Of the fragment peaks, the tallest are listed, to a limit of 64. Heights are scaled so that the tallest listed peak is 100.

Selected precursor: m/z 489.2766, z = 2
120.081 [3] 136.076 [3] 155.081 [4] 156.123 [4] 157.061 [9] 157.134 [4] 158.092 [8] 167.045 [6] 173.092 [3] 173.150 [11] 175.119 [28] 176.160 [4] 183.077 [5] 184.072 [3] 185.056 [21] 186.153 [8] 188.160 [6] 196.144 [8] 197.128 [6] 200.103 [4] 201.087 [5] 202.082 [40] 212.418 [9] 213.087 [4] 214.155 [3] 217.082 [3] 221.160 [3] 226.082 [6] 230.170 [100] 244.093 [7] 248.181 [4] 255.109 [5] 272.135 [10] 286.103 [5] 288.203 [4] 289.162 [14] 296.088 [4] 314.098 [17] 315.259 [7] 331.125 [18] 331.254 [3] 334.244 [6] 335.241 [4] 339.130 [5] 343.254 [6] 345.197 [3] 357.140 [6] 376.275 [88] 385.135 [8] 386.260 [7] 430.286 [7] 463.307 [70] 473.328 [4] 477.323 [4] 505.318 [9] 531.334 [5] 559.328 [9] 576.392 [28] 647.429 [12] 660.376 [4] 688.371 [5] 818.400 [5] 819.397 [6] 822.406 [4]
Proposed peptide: SNEAISK[TMT6plex]
Estimated confidence: almost certain, 98%
Modifications: a TMT 6/10/11-plex tag on K7 | Elemental formula: C38[13C]4H73N10[15N]O15 | Cleavages seen: 5 of 6 | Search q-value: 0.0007 | Source protein: 2-hydroxyacyl-CoA lyase 1 (Hacl1, Q9QXE0) | Protein positions: 362-368 | Organism: Mus musculus | Observed mass: 976.539 Da | Order not fixed by the main ion series: S1-N2
Labelled peaks: {"intact tag": 230.17, "y_1": 376.28, "y_2": 463.31, "b_2": 202.08, "y_3": 576.39, "b_2-NH3": 185.06, "b_3": 331.13, "b_3-NH3": 314.10, "y_4": 647.43, "b_4-NH3": 385.14, "internal-NE": 244.09, "internal-NE-H2O": 226.08, "internal-EA": 201.09, "internal-EA-H2O": 183.08, "internal-EA-CO": 173.09, "b_2-H2O": 184.07}

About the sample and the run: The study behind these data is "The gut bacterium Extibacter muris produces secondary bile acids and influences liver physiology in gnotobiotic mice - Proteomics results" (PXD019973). Sample source (organism): Mus musculus. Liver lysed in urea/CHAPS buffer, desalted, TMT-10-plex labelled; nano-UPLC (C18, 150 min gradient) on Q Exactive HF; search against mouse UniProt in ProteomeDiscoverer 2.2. Recorded for this sample: material: liver. Digestion: trypsin. Data acquired on Q Exactive HF.